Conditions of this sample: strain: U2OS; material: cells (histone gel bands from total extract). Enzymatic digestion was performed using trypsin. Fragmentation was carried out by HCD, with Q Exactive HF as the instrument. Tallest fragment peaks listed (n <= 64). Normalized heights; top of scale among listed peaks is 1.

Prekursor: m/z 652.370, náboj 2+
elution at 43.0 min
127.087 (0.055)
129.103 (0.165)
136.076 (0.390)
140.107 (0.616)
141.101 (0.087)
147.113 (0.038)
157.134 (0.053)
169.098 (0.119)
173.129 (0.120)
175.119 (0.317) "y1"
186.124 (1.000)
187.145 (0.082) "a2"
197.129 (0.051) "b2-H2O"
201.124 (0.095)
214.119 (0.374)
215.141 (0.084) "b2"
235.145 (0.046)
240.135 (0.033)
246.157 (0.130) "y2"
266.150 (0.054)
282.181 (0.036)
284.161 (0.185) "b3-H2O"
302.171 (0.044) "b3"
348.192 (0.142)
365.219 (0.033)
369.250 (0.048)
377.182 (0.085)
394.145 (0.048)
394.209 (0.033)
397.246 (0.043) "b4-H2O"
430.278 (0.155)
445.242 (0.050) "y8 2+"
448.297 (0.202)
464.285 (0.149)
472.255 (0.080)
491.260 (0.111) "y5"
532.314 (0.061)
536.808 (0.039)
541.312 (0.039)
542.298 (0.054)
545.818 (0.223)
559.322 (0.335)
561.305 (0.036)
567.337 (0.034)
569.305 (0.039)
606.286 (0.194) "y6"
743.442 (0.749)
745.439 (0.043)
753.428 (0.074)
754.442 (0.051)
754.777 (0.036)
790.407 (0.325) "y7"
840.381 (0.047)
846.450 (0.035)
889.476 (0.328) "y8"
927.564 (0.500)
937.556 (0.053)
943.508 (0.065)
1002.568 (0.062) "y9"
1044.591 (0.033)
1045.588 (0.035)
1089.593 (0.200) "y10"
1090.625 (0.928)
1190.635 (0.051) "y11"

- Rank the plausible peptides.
  ITSIVK[Propionyl]DSSAAR - probable, 90%